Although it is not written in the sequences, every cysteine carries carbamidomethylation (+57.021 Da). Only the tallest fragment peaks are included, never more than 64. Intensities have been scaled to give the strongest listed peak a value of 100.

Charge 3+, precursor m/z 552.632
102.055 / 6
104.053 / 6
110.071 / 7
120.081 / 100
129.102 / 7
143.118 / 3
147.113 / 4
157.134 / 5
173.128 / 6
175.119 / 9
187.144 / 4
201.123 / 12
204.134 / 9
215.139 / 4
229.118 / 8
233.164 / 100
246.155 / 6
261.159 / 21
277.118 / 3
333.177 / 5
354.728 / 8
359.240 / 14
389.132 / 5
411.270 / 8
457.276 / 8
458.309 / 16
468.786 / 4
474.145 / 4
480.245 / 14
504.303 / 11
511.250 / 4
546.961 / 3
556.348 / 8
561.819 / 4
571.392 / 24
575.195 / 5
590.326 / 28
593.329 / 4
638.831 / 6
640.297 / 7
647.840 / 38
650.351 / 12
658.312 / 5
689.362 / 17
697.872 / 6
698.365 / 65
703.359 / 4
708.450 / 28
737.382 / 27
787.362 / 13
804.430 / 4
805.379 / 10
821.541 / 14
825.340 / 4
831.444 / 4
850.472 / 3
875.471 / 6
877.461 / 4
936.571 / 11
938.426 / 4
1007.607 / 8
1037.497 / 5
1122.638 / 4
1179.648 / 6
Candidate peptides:
- FITN[Deamidated]GDADIHLVLAR (0.50)
- FITN[Deamidated]GDADLHLVLAR (0.50)
Marked peaks for the leading candidate:
Imm-H 110.071
Imm-F 120.081
y1 175.119
internal IT-CO 187.144
internal DI-CO 201.123
internal IT 215.139
internal DI 229.118
a2 233.164
y2 246.155
b2 261.159
y6²⁺ 354.728
y3 359.240
internal TN[Deamidated]GD 389.132
y7²⁺ 411.270
y4 458.309
y8²⁺ 468.786
y9²⁺ 504.303
precursor-NH3³⁺ 546.961
y10²⁺ 561.819
y5 571.392
y11²⁺ 590.326
y12-H2O²⁺ 638.831
y12²⁺ 647.840
y13-H2O²⁺ 689.362
y13²⁺ 698.365
y6 708.450
y7 821.541
y8 936.571
y9 1007.607
y10 1122.638
y11 1179.648

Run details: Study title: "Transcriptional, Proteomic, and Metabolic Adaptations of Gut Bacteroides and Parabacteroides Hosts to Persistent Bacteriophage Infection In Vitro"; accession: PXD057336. The sample was digested using trypsin. Tandem mass spectra were obtained on Orbitrap Exploris 480 by means of HCD fragmentation.